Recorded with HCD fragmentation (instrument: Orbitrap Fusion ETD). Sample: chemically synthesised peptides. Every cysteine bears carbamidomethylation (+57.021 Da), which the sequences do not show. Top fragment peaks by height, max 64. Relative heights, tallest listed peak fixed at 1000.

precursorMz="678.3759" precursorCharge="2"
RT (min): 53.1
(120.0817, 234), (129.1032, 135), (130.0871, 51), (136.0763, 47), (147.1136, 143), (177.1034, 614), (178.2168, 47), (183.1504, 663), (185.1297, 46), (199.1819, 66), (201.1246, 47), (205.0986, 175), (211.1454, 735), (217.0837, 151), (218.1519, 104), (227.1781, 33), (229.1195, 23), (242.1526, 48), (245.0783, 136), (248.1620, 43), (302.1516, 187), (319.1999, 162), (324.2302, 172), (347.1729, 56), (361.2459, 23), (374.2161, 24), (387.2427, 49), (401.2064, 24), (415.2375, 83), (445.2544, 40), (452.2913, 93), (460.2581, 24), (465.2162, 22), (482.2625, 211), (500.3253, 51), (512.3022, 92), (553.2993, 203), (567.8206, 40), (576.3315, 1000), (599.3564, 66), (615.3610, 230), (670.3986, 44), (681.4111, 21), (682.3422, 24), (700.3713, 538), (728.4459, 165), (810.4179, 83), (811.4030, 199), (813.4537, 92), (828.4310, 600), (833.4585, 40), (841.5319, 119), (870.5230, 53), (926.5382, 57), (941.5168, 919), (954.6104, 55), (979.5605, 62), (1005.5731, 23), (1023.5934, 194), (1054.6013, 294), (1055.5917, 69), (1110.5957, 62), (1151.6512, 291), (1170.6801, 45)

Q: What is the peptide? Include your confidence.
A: FGPLLQFAYTAK
Reliability: almost certain, 99%

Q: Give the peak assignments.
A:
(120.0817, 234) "imm F", (129.1032, 135) "y1-H2O", (130.0871, 51) "y1-NH3", (136.0763, 47) "imm Y", (147.1136, 143) "y1", (177.1034, 614) "a2", (178.2168, 47) "none", (183.1504, 663) "int(PL-CO)", (185.1297, 46) "none", (199.1819, 66) "int(LL-CO)", (201.1246, 47) "y2-NH3", (205.0986, 175) "b2", (211.1454, 735) "int(PL)", (217.0837, 151) "none", (218.1519, 104) "y2", (227.1781, 33) "int(LL)", (229.1195, 23) "none", (242.1526, 48) "int(LQ)", (245.0783, 136) "none", (248.1620, 43) "none", (302.1516, 187) "b3", (319.1999, 162) "y3", (324.2302, 172) "int(PLL)", (347.1729, 56) "int(QFA)", (361.2459, 23) "none", (374.2161, 24) "none", (387.2427, 49) "a4", (401.2064, 24) "none", (415.2375, 83) "b4", (445.2544, 40) "none", (452.2913, 93) "int(PLLQ)", (460.2581, 24) "int(LQFA)", (465.2162, 22) "none", (482.2625, 211) "y4", (500.3253, 51) "none", (512.3022, 92) "none", (553.2993, 203) "y5", (567.8206, 40) "y10-NH3^2", (576.3315, 1000) "y10^2", (599.3564, 66) "int(PLLQF)", (615.3610, 230) "none", (670.3986, 44) "int(PLLQFA)", (681.4111, 21) "none", (682.3422, 24) "none", (700.3713, 538) "y6", (728.4459, 165) "none", (810.4179, 83) "y7-H2O", (811.4030, 199) "y7-NH3", (813.4537, 92) "none", (828.4310, 600) "y7", (833.4585, 40) "none", (841.5319, 119) "none", (870.5230, 53) "none", (926.5382, 57) "none", (941.5168, 919) "y8", (954.6104, 55) "none", (979.5605, 62) "none", (1005.5731, 23) "none", (1023.5934, 194) "none", (1054.6013, 294) "y9", (1055.5917, 69) "y9 13C", (1110.5957, 62) "none", (1151.6512, 291) "y10", (1170.6801, 45) "none"

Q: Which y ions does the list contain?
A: y1, y2, y3, y4, y5, y6, y7, y8, y9 and y10.

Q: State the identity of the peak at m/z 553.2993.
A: Ion y5 is the peak at m/z 553.2993: the last 5 residues (AYTAK), charge 1+.